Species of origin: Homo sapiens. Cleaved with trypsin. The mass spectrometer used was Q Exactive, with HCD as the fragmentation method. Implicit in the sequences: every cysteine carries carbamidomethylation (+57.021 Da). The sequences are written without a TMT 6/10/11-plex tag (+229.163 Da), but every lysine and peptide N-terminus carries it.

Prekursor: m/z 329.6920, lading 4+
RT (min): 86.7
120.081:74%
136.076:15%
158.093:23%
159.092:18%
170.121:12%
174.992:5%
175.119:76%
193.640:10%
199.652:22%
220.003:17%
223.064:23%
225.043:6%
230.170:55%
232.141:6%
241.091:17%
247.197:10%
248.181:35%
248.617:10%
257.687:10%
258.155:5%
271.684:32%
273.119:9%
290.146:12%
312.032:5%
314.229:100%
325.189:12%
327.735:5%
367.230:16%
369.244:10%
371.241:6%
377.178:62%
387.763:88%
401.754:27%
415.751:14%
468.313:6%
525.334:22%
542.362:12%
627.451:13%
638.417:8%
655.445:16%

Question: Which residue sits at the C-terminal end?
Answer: Arginine, symbol R.

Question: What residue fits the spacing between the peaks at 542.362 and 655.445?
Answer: The distance between the peaks is 113.083, which fits the residue mass of leucine or isoleucine (L/I), 113.084.

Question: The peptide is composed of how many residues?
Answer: It has 9 residues.

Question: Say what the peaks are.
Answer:
* 175.119 = y1
* 120.081 = F immonium
* 377.178 = y3
* 230.170 = intact tag
* 271.684 = b3 2+
* 158.093 = y1-NH3
* 525.334 = b3-NH3
* 655.445 = b4
* 627.451 = a4
* 542.362 = b3
* 290.146 = y2
* 325.189 = precursor-H2O 4+
* 193.640 = b1 2+
* 248.617 = y4-H2O 2+
* 273.119 = y2-NH3
* 638.417 = b4-NH3
* 468.313 = b2-NH3

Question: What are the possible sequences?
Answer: RVGLFHSDR, 99%